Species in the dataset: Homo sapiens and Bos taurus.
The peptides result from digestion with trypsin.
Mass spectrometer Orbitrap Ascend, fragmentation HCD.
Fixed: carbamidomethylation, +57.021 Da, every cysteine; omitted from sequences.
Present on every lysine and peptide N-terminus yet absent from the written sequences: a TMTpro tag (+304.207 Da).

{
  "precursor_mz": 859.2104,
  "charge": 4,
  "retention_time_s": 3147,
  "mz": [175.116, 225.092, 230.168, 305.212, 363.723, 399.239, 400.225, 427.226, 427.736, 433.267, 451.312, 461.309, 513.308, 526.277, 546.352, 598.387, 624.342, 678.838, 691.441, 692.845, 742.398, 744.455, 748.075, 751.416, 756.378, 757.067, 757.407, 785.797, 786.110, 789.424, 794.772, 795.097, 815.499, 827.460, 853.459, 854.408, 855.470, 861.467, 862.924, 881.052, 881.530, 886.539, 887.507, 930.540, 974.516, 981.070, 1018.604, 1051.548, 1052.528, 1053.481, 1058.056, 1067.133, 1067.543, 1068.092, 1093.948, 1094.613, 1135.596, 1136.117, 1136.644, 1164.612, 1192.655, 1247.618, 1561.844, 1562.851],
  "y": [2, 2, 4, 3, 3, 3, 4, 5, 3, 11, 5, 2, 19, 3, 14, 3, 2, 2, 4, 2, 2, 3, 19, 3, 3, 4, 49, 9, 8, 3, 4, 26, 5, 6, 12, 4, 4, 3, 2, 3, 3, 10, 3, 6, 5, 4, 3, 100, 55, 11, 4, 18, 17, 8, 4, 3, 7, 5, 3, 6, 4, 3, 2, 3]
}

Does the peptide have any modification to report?
No, nothing to report.

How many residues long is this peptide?
A total of 26 residues.

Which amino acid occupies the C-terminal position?
R, arginine.

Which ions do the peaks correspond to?
175.116,y1 +R
400.225,y3 +PQ
513.308,y4 +L
853.459,y7 +PQD
427.226,y7^2
1051.548,y9 +PT
526.277,y9^2
1164.612,y10 +I
433.267,b1 +Q
546.352,b2 +L
744.455,b4 +PT
815.499,b5 +A
886.539,b6 +A
930.540,b12^2
981.070,b13^2 +T
1135.596,b16^2 +GDH
757.407,b16^3
795.097,b17^3 +I
827.460,b18^3 +P
974.516,b22^3
1058.056,b15-H2O^2
305.212,tag ion

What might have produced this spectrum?
QLPTAAPDKTEVTGDHIPTPQDLPQR
Conf.: 99%